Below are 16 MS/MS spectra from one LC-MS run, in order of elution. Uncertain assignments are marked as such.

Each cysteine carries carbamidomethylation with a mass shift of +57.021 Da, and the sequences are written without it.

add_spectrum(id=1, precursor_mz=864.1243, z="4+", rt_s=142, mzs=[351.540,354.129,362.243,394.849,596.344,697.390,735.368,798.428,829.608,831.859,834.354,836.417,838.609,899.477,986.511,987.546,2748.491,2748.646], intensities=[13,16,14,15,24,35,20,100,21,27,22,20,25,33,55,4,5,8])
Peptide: not identified

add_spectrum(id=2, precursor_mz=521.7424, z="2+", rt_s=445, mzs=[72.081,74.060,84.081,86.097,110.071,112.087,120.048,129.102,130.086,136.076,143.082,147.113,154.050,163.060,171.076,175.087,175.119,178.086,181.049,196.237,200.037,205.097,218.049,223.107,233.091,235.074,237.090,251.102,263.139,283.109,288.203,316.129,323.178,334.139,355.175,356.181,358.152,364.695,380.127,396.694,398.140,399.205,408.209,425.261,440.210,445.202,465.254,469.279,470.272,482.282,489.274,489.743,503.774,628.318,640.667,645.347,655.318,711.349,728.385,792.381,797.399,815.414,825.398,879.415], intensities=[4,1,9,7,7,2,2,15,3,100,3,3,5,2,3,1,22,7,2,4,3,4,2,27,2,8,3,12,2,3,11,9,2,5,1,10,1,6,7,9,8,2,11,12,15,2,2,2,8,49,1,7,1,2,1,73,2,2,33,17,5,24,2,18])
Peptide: no peptide assigned

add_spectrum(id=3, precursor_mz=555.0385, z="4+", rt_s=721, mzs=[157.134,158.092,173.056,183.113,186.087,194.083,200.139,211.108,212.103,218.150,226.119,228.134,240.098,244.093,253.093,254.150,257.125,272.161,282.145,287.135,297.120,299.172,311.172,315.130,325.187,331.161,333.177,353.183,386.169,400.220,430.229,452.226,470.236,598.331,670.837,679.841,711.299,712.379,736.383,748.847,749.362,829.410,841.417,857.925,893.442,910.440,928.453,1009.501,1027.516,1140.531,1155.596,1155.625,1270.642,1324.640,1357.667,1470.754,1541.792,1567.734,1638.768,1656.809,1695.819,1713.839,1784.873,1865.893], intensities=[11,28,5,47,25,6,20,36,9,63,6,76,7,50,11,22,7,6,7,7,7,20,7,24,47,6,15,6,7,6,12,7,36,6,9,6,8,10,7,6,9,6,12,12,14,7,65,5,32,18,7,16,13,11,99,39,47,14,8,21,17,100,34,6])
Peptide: not identified

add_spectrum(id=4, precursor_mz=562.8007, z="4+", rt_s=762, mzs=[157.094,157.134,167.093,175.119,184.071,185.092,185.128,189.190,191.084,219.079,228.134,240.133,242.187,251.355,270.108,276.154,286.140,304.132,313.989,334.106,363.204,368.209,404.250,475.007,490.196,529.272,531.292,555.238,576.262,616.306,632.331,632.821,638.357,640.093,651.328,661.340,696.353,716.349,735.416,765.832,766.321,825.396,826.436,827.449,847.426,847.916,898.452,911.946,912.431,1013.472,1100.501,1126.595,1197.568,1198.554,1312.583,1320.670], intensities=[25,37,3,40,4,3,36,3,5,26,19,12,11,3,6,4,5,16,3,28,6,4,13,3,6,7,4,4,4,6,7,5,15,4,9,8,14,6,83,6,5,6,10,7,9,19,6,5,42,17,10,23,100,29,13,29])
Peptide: not identified
Part of the spectrum fits: GVM(ox)ADPSTSEYEKEK/3 at m/z 562.92, with 276.154 is y(2); 304.132 is b(3); 404.250 is y(3); 490.196 is b(5); 696.353 is y(5); 825.396 is y(6); 912.431 is y(7); 1013.472 is y(8); 1197.568 is y(10); 1312.583 is y(11)

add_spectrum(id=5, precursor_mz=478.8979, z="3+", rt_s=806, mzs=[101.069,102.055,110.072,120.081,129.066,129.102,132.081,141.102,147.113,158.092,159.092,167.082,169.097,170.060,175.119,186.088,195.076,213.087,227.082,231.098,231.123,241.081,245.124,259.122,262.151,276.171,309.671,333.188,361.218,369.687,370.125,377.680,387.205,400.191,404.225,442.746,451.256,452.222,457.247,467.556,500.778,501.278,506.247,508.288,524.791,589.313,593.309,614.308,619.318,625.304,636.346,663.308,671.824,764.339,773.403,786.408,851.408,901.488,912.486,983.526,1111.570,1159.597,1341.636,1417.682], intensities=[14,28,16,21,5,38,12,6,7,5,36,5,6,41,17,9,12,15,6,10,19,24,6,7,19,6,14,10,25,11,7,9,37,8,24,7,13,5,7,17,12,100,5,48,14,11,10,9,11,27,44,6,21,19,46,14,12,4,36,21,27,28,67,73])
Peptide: unassigned
Part of the spectrum fits: RRVEELEAQDDAPAASR/4 at m/z 478.99, with 175.119 is y(1); 262.151 is y(2); 333.188 is y(3); 404.225 is y(4); 501.278 is y(5); 912.486 is b(7); 983.526 is b(8); 1341.636 is b(11)

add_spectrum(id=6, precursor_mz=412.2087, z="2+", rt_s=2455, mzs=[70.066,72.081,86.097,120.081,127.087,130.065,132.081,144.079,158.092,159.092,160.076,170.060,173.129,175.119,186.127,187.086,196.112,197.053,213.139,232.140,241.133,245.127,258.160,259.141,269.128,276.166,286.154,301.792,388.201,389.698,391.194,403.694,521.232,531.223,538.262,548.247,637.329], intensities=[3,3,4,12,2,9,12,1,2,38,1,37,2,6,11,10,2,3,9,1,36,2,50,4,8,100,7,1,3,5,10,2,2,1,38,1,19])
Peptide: unknown

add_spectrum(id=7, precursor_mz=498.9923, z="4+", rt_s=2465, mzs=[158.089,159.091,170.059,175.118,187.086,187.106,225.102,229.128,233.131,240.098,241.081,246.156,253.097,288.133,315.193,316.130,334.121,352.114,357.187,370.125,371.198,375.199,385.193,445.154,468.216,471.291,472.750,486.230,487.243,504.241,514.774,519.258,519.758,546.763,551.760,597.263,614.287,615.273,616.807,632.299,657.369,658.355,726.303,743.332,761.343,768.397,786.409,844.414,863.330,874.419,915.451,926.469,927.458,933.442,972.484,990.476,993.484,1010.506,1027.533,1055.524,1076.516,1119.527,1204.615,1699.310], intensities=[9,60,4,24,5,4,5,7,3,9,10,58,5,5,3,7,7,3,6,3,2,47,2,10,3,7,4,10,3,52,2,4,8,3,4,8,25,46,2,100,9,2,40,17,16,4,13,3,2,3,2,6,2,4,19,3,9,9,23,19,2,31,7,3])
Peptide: no reliable match

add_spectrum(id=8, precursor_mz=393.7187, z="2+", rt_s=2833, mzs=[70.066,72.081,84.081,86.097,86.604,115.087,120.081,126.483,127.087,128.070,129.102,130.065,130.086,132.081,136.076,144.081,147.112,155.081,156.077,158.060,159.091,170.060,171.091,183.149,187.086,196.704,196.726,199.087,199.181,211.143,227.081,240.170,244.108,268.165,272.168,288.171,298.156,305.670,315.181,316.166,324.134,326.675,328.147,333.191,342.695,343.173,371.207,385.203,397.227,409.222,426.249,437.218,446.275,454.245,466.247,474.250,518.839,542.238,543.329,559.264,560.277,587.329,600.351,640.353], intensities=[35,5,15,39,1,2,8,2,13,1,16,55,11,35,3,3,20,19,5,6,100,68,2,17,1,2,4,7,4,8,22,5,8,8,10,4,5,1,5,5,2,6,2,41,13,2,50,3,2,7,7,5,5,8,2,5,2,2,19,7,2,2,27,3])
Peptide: no peptide assigned

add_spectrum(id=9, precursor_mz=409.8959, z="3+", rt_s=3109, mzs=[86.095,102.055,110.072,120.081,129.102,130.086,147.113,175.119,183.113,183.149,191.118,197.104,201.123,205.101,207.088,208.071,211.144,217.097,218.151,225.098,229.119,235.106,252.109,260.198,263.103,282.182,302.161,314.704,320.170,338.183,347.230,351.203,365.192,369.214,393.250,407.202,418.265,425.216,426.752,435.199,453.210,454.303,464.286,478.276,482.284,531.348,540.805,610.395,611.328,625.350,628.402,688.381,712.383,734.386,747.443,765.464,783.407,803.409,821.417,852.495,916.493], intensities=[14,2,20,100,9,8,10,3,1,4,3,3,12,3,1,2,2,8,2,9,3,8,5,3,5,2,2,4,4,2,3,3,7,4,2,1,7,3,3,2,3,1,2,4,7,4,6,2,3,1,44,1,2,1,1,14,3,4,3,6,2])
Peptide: not identified

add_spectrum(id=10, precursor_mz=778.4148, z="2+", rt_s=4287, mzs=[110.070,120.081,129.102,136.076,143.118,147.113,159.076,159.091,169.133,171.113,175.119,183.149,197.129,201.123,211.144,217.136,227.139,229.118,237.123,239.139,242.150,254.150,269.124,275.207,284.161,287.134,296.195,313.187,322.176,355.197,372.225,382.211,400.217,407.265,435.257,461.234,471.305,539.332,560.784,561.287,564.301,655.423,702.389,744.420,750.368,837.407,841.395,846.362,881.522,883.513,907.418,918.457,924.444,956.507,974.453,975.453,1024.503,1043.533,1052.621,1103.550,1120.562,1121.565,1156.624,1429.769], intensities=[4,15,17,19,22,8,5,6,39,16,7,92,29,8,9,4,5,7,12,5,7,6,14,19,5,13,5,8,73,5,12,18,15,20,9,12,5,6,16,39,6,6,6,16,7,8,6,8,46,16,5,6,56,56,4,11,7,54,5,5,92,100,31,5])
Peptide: unknown

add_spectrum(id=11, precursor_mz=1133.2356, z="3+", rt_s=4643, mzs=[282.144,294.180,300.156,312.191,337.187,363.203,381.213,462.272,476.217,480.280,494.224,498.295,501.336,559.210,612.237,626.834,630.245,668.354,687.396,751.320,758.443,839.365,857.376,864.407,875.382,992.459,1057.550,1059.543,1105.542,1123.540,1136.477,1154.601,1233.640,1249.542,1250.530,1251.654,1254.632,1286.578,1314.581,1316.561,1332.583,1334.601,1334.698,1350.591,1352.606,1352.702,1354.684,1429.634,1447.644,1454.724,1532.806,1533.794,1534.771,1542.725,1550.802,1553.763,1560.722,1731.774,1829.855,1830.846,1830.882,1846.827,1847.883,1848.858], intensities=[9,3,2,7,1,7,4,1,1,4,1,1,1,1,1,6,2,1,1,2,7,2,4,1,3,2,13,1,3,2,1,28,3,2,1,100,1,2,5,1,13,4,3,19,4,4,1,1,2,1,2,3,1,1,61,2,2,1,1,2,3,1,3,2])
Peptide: GGSSGSGSAGGLGGM(ox)LTPLTSVPTTPPPSDAGELQLK
Assignment confidence: 90%
Matched peaks: 1251.654 is y(12); 1550.802 is y(15); 1154.601 is y(11); 1350.591 is b(17); 1332.583 is b(17)-H2O; 1057.550 is y(10); 282.144 is internal PPS; 758.443 is y(7); 312.191 is internal LTP; 1352.702 is y(13); 857.376 is b(12)-H2O; 1334.698 is y(13)-H2O; 294.180 is internal LTP-H2O; 1233.640 is y(24)++; 1847.883 is b(22); 875.382 is b(12); 300.156 is internal PTT; 1447.644 is b(18); 1249.542 is b(16); 1830.846 is b(22)-H2O isotope; 630.245 is b(9)-H2O; 1560.722 is b(19); 494.224 is internal PPPSD; 559.210 is b(8)-H2O; 1829.855 is b(22)-H2O; 1429.634 is b(18)-H2O; 687.396 is y(6); 501.336 is y(4); 1542.725 is b(19)-H2O

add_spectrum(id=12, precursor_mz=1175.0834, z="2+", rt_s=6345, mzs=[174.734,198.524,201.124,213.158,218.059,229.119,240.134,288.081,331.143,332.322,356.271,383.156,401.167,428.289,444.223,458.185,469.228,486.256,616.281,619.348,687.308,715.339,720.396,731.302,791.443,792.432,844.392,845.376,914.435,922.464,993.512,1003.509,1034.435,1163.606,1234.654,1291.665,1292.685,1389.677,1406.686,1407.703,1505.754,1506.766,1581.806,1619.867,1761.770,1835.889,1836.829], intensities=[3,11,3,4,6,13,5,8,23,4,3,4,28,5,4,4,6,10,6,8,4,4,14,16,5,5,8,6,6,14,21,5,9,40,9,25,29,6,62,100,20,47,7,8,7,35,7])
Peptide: LDGDIGCLVNGAGLAMATMDIIK as its M+1 isotope
Assignment confidence: 90%
Matched peaks: 1163.606 is y(11); 401.167 is b(4); 1291.665 is y(13); 331.143 is internal IGC; 993.512 is y(9); 731.302 is b(7); 922.464 is y(8); 720.396 is y(6); 229.119 is b(2); 1234.654 is y(12); 844.392 is b(8); 288.081 is internal DGD; 619.348 is y(5); 791.443 is y(7); 383.156 is b(4)-H2O; 201.124 is a(2)

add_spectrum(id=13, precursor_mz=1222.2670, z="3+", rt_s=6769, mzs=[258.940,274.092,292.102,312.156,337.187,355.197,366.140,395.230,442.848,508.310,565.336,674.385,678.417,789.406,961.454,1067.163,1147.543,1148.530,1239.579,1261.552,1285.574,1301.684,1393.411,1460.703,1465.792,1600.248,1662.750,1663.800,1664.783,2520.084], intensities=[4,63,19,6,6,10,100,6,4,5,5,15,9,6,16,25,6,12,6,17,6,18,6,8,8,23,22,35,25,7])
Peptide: GISPLPPSLLGLPSDFDGELNNFHWGDDLTIDGR
Assignment confidence: 60%
Matched peaks: 961.454 is y(9); 674.385 is y(6); 355.197 is b(4); 2520.084 is y(22); 1147.543 is y(10); 337.187 is b(4)-H2O; 789.406 is y(7); 565.336 is b(6)

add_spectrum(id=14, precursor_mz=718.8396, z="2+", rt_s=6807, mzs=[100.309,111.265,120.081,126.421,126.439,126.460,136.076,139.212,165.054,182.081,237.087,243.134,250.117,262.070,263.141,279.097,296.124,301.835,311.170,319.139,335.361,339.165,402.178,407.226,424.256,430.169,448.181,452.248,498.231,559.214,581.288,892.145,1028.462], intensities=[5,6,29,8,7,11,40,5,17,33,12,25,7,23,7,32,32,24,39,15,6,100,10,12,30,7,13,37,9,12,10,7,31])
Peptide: no confident match

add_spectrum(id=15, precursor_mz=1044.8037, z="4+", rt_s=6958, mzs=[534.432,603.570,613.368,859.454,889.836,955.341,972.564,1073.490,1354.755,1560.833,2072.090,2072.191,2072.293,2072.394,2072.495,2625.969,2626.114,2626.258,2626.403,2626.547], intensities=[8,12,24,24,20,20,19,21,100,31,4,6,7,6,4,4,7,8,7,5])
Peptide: unidentified

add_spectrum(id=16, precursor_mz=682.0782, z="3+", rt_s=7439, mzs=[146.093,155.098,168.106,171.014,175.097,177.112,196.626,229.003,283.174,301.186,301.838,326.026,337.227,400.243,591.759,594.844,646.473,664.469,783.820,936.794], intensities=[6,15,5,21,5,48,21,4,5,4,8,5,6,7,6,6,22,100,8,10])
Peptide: unassigned

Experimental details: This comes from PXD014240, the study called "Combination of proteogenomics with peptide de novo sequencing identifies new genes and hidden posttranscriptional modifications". Sample: Sordaria macrospora. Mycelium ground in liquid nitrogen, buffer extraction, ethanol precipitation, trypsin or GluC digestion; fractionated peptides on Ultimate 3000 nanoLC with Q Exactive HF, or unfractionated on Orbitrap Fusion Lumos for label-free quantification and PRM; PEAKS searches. Recorded for this sample: strain: R19027 (wild type); genotype: wild type; genome: PRJNA391581; material: mycelium; time: 7 days; medium: BMM liquid medium; method: trypsin digestion, pH 8. Digestion was done with trypsin.